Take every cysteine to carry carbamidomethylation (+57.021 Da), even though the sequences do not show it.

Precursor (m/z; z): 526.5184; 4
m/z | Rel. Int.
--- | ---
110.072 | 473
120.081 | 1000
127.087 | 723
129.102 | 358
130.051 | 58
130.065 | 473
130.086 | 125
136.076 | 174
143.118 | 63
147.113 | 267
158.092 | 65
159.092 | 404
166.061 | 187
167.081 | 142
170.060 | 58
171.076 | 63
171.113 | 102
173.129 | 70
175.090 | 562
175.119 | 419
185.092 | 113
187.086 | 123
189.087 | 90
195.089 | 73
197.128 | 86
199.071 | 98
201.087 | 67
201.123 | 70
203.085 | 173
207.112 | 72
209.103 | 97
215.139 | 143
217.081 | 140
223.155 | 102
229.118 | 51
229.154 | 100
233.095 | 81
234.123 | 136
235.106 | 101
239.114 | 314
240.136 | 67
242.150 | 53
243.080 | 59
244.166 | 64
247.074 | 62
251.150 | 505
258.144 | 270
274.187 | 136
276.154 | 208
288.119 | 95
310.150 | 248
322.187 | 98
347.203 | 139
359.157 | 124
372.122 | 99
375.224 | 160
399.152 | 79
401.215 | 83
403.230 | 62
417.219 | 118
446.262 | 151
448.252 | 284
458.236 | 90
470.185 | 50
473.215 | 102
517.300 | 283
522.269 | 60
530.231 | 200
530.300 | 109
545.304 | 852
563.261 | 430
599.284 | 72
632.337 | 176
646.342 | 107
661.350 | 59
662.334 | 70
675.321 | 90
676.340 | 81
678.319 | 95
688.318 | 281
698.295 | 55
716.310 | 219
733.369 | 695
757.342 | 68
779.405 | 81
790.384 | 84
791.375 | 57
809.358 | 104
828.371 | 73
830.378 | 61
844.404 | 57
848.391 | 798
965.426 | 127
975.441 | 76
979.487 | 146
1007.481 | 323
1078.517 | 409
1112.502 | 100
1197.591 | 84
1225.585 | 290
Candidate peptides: {"LHAEAPHNHAFVFSPTATR": "99%"}
Modifications: none; Chemical formula: C95H139N29O26; Intensity explained: 30%; Cleavages seen: 12 of 18; Precursor neutral mass: 2102.044 Da; Order not shown by the fragments: L1-H2, E4-A5, P6-H9, A17-T18
Assigned peaks: 120.08: imm F, 545.30: y5, 251.15: b2, 110.07: imm H, 175.12: y1, 1078.52: b10, 1007.48: b9, 1225.59: b11, 448.25: y4, 632.34: y6, 979.49: a9, 347.20: y3, 223.16: a2, 322.19: b3, 1197.59: a11, 779.41: y7, 158.09: y1-NH3, 522.27: b5

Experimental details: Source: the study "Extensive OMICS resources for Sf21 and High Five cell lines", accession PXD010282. Species listed for the study: Spodoptera frugiperda and Trichoplusia ni. Sample conditions: strain: Sf21; material: cells; extract: tryptic peptides, high pH reversed-phase prefractionated; method: MaxQuant Andromeda peak list, HCD FTMS. Proteins were digested with trypsin. Where isotope peaks gave a fragment's charge, it was converted to its singly charged m/z.